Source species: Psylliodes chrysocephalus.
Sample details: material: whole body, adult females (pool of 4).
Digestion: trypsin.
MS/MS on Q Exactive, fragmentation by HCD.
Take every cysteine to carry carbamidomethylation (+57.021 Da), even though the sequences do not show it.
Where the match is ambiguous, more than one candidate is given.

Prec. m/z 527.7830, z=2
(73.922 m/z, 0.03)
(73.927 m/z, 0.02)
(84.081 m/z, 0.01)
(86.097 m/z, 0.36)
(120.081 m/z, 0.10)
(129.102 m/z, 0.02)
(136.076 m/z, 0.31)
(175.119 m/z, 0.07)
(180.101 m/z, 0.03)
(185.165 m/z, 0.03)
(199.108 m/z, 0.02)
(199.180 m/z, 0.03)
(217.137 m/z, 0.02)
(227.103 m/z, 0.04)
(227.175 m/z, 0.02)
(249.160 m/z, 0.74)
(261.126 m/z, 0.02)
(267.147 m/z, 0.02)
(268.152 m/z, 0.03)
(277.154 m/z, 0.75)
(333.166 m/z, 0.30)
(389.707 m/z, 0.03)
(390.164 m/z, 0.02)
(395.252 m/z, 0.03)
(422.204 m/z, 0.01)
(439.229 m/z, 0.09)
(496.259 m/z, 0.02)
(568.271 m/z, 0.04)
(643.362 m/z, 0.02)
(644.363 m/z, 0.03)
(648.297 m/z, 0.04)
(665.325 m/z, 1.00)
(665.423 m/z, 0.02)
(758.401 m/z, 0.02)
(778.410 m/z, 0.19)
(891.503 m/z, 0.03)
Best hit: YLIPEYTR
Chance of being right: 99%
Mods: none; Elemental formula: C50H75N11O14; Theoretical neutral mass: 1053.5495 Da; Cleavages seen: 5 of 7; Source protein: Glucose-methanol-choline oxidoreductase N-terminal domain-containing protein (PSYICH_LOCUS9199, A0A9P0CQW4); Location: 421-428; Species: Psylliodes chrysocephalus; Measured neutral mass: 1053.551 Da
Peaks accounted for:
(73.922 m/z, 0.03) (unassigned)
(73.927 m/z, 0.02) (unassigned)
(84.081 m/z, 0.01) (unassigned)
(86.097 m/z, 0.36) (immonium L/I)
(120.081 m/z, 0.10) (unassigned)
(129.102 m/z, 0.02) (unassigned)
(136.076 m/z, 0.31) (immonium Y)
(175.119 m/z, 0.07) (y1)
(180.101 m/z, 0.03) (unassigned)
(185.165 m/z, 0.03) (unassigned)
(199.108 m/z, 0.02) (int. PE-CO)
(199.180 m/z, 0.03) (int. LI-CO)
(217.137 m/z, 0.02) (unassigned)
(227.103 m/z, 0.04) (int. PE)
(227.175 m/z, 0.02) (int. LI)
(249.160 m/z, 0.74) (a2)
(261.126 m/z, 0.02) (unassigned)
(267.147 m/z, 0.02) (unassigned)
(268.152 m/z, 0.03) (unassigned)
(277.154 m/z, 0.75) (b2)
(333.166 m/z, 0.30) (y5++)
(389.707 m/z, 0.03) (y6++)
(390.164 m/z, 0.02) (int. PEY)
(395.252 m/z, 0.03) (unassigned)
(422.204 m/z, 0.01) (y3-NH3)
(439.229 m/z, 0.09) (y3)
(496.259 m/z, 0.02) (unassigned)
(568.271 m/z, 0.04) (y4)
(643.362 m/z, 0.02) (unassigned)
(644.363 m/z, 0.03) (unassigned)
(648.297 m/z, 0.04) (y5-NH3)
(665.325 m/z, 1.00) (y5)
(665.423 m/z, 0.02) (unassigned)
(758.401 m/z, 0.02) (unassigned)
(778.410 m/z, 0.19) (y6)
(891.503 m/z, 0.03) (unassigned)